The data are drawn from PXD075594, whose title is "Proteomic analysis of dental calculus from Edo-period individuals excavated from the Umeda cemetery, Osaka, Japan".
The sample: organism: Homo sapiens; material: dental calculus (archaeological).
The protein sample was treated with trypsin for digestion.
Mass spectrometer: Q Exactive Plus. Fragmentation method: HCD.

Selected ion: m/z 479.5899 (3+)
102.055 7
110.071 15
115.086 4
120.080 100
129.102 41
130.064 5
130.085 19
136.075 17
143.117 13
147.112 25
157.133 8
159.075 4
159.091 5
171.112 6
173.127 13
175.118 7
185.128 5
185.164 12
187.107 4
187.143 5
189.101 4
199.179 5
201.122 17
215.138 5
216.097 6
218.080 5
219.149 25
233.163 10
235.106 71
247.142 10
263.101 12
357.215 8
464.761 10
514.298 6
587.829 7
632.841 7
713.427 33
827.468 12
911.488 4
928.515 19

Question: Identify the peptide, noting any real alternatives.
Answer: {"DFFVTNPERLAK": 0.99}

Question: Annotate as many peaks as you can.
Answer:
y1 147.112
y6 713.427
y6++ 357.215
y7 827.468
y8 928.515
y8++ 464.761
y9++ 514.298
y10++ 587.829
b2 263.101
y1-H2O 129.102
y1-NH3 130.085
y2-NH3 201.122
y8-NH3 911.488
a2 235.106
LA-CO internal 157.133
LA internal 185.128
TN internal 216.097
FV-CO internal 219.149
FV internal 247.142
imm E 102.055
imm F 120.080

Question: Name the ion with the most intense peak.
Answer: m/z 120.080 is labelled imm F, which refers to the immonium ion of phenylalanine.

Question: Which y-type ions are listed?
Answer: y1, y6, y7, y8, y9 and y10.

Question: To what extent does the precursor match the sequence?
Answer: With a calculated m/z of 479.5893, the error comes to +1.3 ppm.